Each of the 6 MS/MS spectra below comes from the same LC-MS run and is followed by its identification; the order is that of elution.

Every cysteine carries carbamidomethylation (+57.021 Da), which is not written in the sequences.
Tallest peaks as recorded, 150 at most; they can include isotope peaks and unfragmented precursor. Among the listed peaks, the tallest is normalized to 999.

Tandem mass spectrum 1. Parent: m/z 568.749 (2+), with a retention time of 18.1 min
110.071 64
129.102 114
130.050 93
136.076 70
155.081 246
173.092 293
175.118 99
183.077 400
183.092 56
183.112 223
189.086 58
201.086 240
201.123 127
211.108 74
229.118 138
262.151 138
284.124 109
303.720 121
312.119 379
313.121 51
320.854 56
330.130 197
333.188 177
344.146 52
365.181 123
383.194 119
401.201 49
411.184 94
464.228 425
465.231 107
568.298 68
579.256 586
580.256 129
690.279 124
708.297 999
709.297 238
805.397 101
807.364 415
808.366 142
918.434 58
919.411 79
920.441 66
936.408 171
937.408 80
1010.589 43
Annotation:
| m/z | ion |
|---|---|
| 175.118 | y1 |
| 262.151 | y2 |
| 333.188 | y3 |
| 464.228 | y4 |
| 579.256 | y5 |
| 708.297 | y6 |
| 807.364 | y7 |
| 936.408 | y8 |
| 201.086 | b2 |
| 330.130 | b3 |
| 183.077 | b2-H2O |
| 312.119 | b3-H2O |
| 411.184 | b4-H2O |
| 173.092 | a2 |
| 201.123 | int EV-CO |
| 211.108 | int EV-H2O |
| 229.118 | int EV |
| 344.146 | int VED |
| 313.121 | b3-H2O 13C |
| 465.231 | y4 13C |
| 580.256 | y5 13C |
| 709.297 | y6 13C |
| 808.366 | y7 13C |
| 937.408 | y8 13C |
Ranking:
1. EAEVEDMASR, 99%
Calculated monoisotopic mass: 1135.4816 Da
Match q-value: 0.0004
Source protein: Pericentrin (PCNT, O95613)
Residues whose order the peaks leave open: E1-A2

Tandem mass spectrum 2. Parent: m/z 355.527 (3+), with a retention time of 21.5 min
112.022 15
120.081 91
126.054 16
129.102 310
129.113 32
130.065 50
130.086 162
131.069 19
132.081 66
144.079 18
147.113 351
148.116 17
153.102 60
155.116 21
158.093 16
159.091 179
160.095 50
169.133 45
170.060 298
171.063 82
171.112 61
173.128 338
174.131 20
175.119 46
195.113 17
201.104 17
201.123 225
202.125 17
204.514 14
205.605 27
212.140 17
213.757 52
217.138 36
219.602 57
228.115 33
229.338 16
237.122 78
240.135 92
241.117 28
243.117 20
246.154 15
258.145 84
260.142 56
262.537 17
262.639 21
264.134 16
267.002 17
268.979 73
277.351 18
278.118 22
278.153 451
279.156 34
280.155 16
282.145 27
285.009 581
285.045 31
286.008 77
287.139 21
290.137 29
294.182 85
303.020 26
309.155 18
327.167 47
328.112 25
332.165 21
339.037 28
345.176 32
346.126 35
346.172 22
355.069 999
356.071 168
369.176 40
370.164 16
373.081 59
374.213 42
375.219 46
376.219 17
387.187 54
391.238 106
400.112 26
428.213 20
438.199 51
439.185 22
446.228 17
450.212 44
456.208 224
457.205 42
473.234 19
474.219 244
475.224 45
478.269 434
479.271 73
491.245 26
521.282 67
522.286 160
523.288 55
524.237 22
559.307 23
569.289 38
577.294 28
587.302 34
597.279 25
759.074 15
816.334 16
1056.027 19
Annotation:
| m/z | ion |
|---|---|
| 147.113 | y1 |
| 278.153 | y2 |
| 391.238 | y3 |
| 478.269 | y4 |
| 258.145 | b2 |
| 387.187 | b3 |
| 474.219 | b4 |
| 587.302 | b5 |
| 129.102 | y1-H2O |
| 130.086 | y1-NH3 |
| 260.142 | y2-H2O |
| 374.213 | y3-NH3 |
| 240.135 | b2-H2O |
| 241.117 | b2-NH3 |
| 369.176 | b3-H2O |
| 370.164 | b3-NH3 |
| 456.208 | b4-H2O |
| 569.289 | b5-H2O |
| 446.228 | a4 |
| 559.307 | a5 |
| 328.112 | int EES-H2O |
| 332.165 | int SLM |
| 346.126 | int EES |
| 148.116 | y1 13C |
| 279.156 | y2 13C |
| 475.224 | b4 13C |
| 479.271 | y4 13C |
Ranking:
1. KEESISLMK, 99%
Calculated monoisotopic mass: 1063.5583 Da
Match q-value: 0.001
Source protein: Structural maintenance of chromosomes protein 3 (SMC3, Q9UQE7)
Residues whose order the peaks leave open: K1-E2

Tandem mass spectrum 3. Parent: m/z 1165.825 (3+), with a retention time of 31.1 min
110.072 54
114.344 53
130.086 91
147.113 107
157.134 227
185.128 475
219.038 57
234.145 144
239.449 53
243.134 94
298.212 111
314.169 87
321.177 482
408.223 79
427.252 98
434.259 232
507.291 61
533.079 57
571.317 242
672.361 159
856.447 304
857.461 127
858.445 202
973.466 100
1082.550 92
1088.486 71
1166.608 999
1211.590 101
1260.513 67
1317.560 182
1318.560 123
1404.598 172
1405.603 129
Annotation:
| m/z | ion |
|---|---|
| 147.113 | y1 |
| 234.145 | y2 |
| 321.177 | y3 |
| 434.259 | y4 |
| 571.317 | y5 |
| 672.361 | y6 |
| 858.445 | y7 |
| 973.466 | y8 |
| 1088.486 | y9 |
| 1317.560 | y12 |
| 1404.598 | y13 |
| 185.128 | b2 |
| 298.212 | b3 |
| 427.252 | b4 |
| 856.447 | b8 |
| 1082.550 | b10 |
| 1211.590 | b11 |
| 130.086 | y1-NH3 |
| 157.134 | a2 |
| 243.134 | int LE |
| 314.169 | int ALE |
| 110.072 | immonium H |
| 1318.560 | y12 13C |
| 1405.603 | y13 13C |
Ranking:
1. IALESEGRPEEQM[+15.9949]ESDNCSGGDDDWTHLSSK, 99%
Calculated monoisotopic mass: 3494.4474 Da
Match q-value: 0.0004
Source protein: Sequestosome-1 (SQSTM1, Q13501)
Residues whose order the peaks leave open: I1-A2, S5-R8, P9-E10, Q12-C18, G20-D22

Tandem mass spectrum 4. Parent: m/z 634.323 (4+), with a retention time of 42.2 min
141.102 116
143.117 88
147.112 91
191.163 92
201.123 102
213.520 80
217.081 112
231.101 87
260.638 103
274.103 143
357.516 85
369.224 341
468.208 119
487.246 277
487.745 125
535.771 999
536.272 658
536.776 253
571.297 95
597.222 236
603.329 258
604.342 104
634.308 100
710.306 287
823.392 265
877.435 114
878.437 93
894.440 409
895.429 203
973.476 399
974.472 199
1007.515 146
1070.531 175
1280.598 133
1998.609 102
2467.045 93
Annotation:
| m/z | ion |
|---|---|
| 369.224 | y3 |
| 603.329 | y5 |
| 973.476 | y9 |
| 487.246 | y9++ |
| 1070.531 | y10 |
| 535.771 | y10++ |
| 357.516 | y10+++ |
| 571.297 | y11++ |
| 597.222 | b5 |
| 710.306 | b6 |
| 823.392 | b7 |
| 894.440 | b8 |
| 1007.515 | b9 |
| 1280.598 | b12 |
| 217.081 | a2 |
| 201.123 | int LS |
| 274.103 | int SEG |
| 468.208 | int PPSGE |
| 487.745 | y9++ 13C |
| 536.272 | y10++ 13C |
| 536.776 | y10++ 13C2 |
| 974.472 | y9 13C |
Ranking:
1. DESHQILALSEGLAPPSGEPHPPR, 90%
Calculated monoisotopic mass: 2533.2561 Da
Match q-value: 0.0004
Source protein: Pericentrin (PCNT, O95613)
Residues whose order the peaks leave open: D1-Q5, S10-G12, P16-E19, P20-H21, P22-R24

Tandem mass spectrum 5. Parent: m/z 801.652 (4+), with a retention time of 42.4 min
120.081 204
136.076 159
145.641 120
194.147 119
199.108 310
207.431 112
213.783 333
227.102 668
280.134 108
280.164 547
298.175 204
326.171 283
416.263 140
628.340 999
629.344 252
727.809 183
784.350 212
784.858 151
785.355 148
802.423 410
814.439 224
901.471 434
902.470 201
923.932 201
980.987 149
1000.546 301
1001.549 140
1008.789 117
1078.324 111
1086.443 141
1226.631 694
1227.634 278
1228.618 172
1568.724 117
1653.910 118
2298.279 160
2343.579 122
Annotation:
| m/z | ion |
|---|---|
| 416.263 | y3 |
| 628.340 | y5 |
| 814.439 | y7 |
| 901.471 | y8 |
| 1000.546 | y9 |
| 1226.631 | y11 |
| 1086.443 | b10 |
| 727.809 | b14++ |
| 784.350 | b15++ |
| 923.932 | b18-H2O++ |
| 199.108 | int PE-CO |
| 227.102 | int PE |
| 280.164 | int PVT-H2O |
| 298.175 | int PVT |
| 326.171 | int DLP |
| 629.344 | y5 13C |
| 784.858 | b15++ 13C |
| 785.355 | b15++ 13C2 |
| 902.470 | y8 13C |
| 1001.549 | y9 13C |
| 1227.634 | y11 13C |
Ranking:
1. SSPCVHHHGSPGVDLPVTIPEVSSVPDQIR, 90%
Calculated monoisotopic mass: 3202.5829 Da
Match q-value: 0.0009
Source protein: Next to BRCA1 gene 1 protein (NBR1, Q14596)
Residues whose order the peaks leave open: S1-S10, P11-D14, P16-I19, P20-E21, S24-V25, P26-D27, Q28-R30

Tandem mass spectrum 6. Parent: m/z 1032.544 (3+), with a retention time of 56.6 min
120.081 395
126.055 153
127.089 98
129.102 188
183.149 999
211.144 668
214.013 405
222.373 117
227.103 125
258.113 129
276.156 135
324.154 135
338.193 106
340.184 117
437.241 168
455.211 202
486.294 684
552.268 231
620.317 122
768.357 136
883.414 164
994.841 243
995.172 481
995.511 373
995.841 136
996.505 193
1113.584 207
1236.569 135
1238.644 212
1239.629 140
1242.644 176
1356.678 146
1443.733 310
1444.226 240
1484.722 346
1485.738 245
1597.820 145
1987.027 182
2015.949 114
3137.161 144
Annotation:
| m/z | ion |
|---|---|
| 276.156 | y2 |
| 486.294 | y4 |
| 1113.584 | y10 |
| 1242.644 | y11 |
| 1356.678 | y12 |
| 1484.722 | y14 |
| 1597.820 | y15 |
| 1987.027 | y18 |
| 994.841 | y27+++ |
| 211.144 | b2 |
| 437.241 | b4 |
| 883.414 | b8 |
| 129.102 | y1-H2O |
| 183.149 | a2 |
| 227.103 | int PE |
| 324.154 | int PPE |
| 340.184 | int PEL |
| 455.211 | int PELD |
| 552.268 | int PPELD |
| 120.081 | immonium F |
| 995.172 | y27+++ 13C |
| 995.511 | y27+++ 13C2 |
| 995.841 | y27+++ 13C3 |
Ranking:
1. IPPELDMSLLLEFIGANEGTGHFKPLEK, 90%
Calculated monoisotopic mass: 3094.6049 Da
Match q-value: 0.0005
Source protein: Polycomb group RING finger protein 6 (PCGF6, Q9BYE7)
Residues whose order the peaks leave open: P3-E4, L5-S8, L11-F13, G15-A16, G19-K24, P25-L26, E27-K28

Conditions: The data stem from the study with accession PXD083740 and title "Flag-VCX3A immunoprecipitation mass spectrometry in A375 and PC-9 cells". The sample derives from Homo sapiens. Peptides were generated by digestion with trypsin. Instrument = Q Exactive HF; fragmentation = HCD.